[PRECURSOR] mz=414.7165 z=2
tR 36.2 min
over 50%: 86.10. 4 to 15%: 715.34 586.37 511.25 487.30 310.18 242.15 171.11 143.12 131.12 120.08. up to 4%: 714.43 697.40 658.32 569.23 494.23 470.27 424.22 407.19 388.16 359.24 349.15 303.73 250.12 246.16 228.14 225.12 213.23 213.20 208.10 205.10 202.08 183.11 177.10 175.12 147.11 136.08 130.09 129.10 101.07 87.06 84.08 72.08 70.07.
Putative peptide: LGFSNYK
Confidence: 0.99
Monoisotopic mass: 827.4178 Da
Bond coverage: 6 of 6
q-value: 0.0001
Measured neutral mass: 827.418 Da
Order not shown by the fragments: none
Identified fragments: 147.11 (y1), 310.18 (y2), 424.22 (y3), 511.25 (y4), 658.32 (y5), 715.34 (y6), 171.11 (b2), 129.10 (y1-H2O), 130.09 (y1-NH3), 407.19 (y3-NH3), 494.23 (y4-NH3), 143.12 (a2), 177.10 (internal GF-CO), 202.08 (internal SN), 205.10 (internal GF), 349.15 (internal FSN), 84.08 (K-NH3 immonium), 86.10 (L/I immonium), 87.06 (N immonium), 120.08 (F immonium), 136.08 (Y immonium)
Probable second peptide in the scan: LQVQLAR, 2+, precursor 414.26. Ions: 175.12 (y1), 242.15 (b2), 246.16 (y2), 359.24 (y3), 487.30 (y4), 586.37 (y5), 714.43 (y6)

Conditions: Species sampled: Fructobacillus tropaeoli. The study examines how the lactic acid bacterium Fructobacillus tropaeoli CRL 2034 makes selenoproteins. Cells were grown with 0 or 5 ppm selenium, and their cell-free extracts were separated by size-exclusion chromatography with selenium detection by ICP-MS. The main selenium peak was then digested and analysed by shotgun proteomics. The sample: strain: CRL 2034; material: cell-free extract; medium: MRSf; time: 24 h growth; extract: size-exclusion chromatography selenium peak fraction, trypsin digest. Protease: trypsin. Note that the data were acquired on Q Exactive HF with HCD fragmentation.